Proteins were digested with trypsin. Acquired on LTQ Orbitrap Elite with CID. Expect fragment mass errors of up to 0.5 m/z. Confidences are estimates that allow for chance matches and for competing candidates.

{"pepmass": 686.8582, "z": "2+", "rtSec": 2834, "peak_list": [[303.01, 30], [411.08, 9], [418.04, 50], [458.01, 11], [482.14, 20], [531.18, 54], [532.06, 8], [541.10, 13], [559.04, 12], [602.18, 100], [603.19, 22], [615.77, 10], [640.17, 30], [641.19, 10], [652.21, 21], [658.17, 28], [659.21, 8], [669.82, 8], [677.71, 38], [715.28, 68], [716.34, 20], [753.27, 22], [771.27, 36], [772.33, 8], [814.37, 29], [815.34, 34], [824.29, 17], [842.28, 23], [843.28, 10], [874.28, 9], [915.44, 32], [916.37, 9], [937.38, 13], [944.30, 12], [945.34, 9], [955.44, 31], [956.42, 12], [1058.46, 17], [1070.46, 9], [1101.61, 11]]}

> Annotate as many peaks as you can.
{"y2": 303.01, "y3": 418.04, "y4": 531.18, "y5": 602.18, "y6": 715.28, "y7": 814.37, "y8": 915.44, "y10": 1101.61, "y11(2+)": 615.77, "b5": 458.01, "b6": 559.04, "b7": 658.17, "b8": 771.27, "b9": 842.28, "b10": 955.44, "b11": 1070.46, "b6-H2O": 541.10, "b7-H2O": 640.17, "b8-H2O": 753.27, "b9-H2O": 824.29, "b10-H2O": 937.38, "parent-H2O(2+)": 677.71, "y4 iso1": 532.06, "y5 iso1": 603.19, "b7-H2O iso1": 641.19, "b7 iso1": 659.21, "y6 iso1": 716.34, "b8 iso1": 772.33, "b9 iso1": 843.28, "y8 iso1": 916.37, "b10 iso1": 956.42}

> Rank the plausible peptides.
- AAEGETVLALDQR, very strong, 99%

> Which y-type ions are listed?
y2, y3, y4, y5, y6, y7, y8, y10 and y11.

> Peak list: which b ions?
b5, b6, b7, b8, b9, b10 and b11.

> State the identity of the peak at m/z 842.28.
At m/z 842.28 the ion is b9, which denotes the first 9 residues (AAEGETVLA), charge 1+.

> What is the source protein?
Phenylalanine--tRNA ligase beta subunit (pheT, A0A8I2KFU6, Rhizobium leguminosarum), residues 282 to 294; number of other genes with the same peptide: 1.